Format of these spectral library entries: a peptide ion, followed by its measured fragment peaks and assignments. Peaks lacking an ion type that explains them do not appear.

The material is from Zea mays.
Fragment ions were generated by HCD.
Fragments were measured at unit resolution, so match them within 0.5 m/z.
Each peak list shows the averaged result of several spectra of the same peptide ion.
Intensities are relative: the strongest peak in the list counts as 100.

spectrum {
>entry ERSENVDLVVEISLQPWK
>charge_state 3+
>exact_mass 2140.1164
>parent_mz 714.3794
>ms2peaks
147.1 | 12 = y1; 187.3 | 13 = b3 2+; 333.2 | 13 = y2; 415.7 | 16 = b7 2+; 430.3 | 85 = y3;
431.3 | 22 = y3 13C; 472.4 | 27 = b8 2+; 521.7 | 12 = b9 2+; 541.3 | 24 = y4-NH3 or y9-H2O 2+; 558.4 | 11 = y4;
616.4 | 11 = b5; 671.5 | 14 = y5; 758.5 | 46 = y6; 759.5 | 17 = y6 13C; 830.4 | 100 = b7;
831.5 | 29 = b7 13C; 871.6 | 40 = y7; 872.6 | 18 = y7 13C; 943.5 | 97 = b8; 944.5 | 38 = b8 13C;
1000.6 | 36 = y8; 1001.6 | 19 = y8 13C; 1042.6 | 72 = b9; 1043.6 | 27 = b9 13C; 1099.7 | 36 = y9;
1100.7 | 19 = y9 13C; 1141.7 | 19 = b10; 1142.7 | 11 = b10 13C; 1270.7 | 20 = b11; 1271.7 | 13 = b11 13C
}
Match probability: 98%

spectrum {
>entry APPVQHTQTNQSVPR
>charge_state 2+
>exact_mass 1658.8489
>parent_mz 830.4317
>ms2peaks
141.1 | 19 = a2; 169.2 | 21 = b2; 175.2 | 5 = y1; 248.2 | 9 = b3-H2O; 266.2 | 17 = b3;
272.2 | 18 = y2; 337.4 | 8 = a4; 365.3 | 6 = b4; 458.3 | 7 = y4; 493.5 | 13 = b5;
584.6 | 8 = y10 2+; 586.5 | 5 = y5; 630.5 | 14 = b6; 639.5 | 8 = y11-H2O 2+; 700.5 | 5 = y6;
731.5 | 7 = b7; 737.7 | 10 = y13-H2O 2+; 746.6 | 32 = y13 2+; 795.2 | 100 = y14 2+; 801.6 | 9 = y7;
802.7 | 5 = y7 13C; 821.5 | 13 = p-H2O 2+; 929.5 | 20 = y8; 1030.6 | 30 = y9; 1031.7 | 11 = y9 13C;
1149.7 | 4 = y10-H2O; 1167.7 | 43 = y10; 1168.7 | 16 = y10 13C; 1295.7 | 20 = y11; 1296.7 | 9 = y11 13C;
1394.8 | 14 = y12; 1395.8 | 8 = y12 13C; 1474.9 | 5 = y13-NH3; 1491.9 | 40 = y13; 1493.0 | 28 = y13 13C
}
Match probability: 99%